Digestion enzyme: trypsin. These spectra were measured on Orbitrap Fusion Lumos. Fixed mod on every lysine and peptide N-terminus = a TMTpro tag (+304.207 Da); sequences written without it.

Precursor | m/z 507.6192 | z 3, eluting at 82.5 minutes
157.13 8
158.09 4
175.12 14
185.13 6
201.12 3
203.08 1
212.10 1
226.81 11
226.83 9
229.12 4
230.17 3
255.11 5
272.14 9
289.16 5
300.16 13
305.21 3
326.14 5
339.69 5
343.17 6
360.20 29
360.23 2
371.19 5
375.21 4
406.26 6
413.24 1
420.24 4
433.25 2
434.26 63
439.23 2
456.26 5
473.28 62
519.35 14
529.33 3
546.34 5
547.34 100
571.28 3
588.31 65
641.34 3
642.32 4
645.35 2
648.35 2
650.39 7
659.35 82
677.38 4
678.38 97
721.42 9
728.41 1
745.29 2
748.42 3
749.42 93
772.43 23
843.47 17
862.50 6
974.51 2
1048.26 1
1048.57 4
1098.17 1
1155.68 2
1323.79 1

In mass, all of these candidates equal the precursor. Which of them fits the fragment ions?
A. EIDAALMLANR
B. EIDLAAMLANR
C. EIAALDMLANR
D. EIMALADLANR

Answer D: EIMALADLANR. Ion types: b and y; matched: 8 for A, 8 for B, 8 for C and 15 for D.

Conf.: 99%
Interpreted peaks:
int. AL-CO 157.13
y1-NH3 158.09
y1 175.12
int. AL 185.13
int. DL-CO 201.12
int. MA 203.08
int. DL 229.12
y2-NH3 272.14
y2 289.16
int. LAD 300.16
tag ion 305.21
y3-NH3 343.17
y3 360.20
int. ALAD 371.19
a1 406.26
int. LADL 413.24
b1 434.26
y4-NH3 456.26
y4 473.28
a2 519.35
b2-H2O 529.33
b2 547.34
y5-NH3 571.28
y5 588.31
y6-H2O 641.34
y6-NH3 642.32
a3 650.39
y6 659.35
b3 678.38
a4 721.42
b4 749.42
y7 772.43
y8 843.47
b5 862.50
y9 974.51
b7 1048.57